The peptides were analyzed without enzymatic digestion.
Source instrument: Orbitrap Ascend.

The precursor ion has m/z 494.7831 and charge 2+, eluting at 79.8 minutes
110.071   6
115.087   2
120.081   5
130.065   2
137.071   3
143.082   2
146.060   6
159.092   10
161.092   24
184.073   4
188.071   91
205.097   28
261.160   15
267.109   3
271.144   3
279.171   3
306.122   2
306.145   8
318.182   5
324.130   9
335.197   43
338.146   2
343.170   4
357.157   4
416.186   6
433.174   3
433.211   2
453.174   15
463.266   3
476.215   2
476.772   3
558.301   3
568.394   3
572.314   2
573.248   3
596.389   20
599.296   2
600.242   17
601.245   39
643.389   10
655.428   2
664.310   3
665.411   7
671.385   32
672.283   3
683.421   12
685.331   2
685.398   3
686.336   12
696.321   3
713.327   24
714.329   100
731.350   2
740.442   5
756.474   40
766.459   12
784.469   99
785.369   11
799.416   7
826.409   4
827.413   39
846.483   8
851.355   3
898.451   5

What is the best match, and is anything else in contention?
AAARLLSTW (confidence 99%)

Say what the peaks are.
y1+ (205.10); y2+ (306.15); y7+ (846.48); b2+ (143.08); b6+ (596.39); b7+ (683.42); b8+ (784.47); b7-H2O+ (665.41); b8-H2O+ (766.46); a2+ (115.09); a6+ (568.39); a7+ (655.43); a8+ (756.47); W immonium (159.09)

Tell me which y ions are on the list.
y1, y2 and y7.

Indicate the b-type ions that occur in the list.
b2, b6, b7 and b8.

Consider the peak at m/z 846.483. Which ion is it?
The signal at m/z 846.483 is annotated y7+: the last 7 residues (ARLLSTW), charge 1+.

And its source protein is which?
Inositol 1,4,5-trisphosphate receptor-interacting protein-like 2 (ITPRIPL2, Q3MIP1), residues 492 to 500.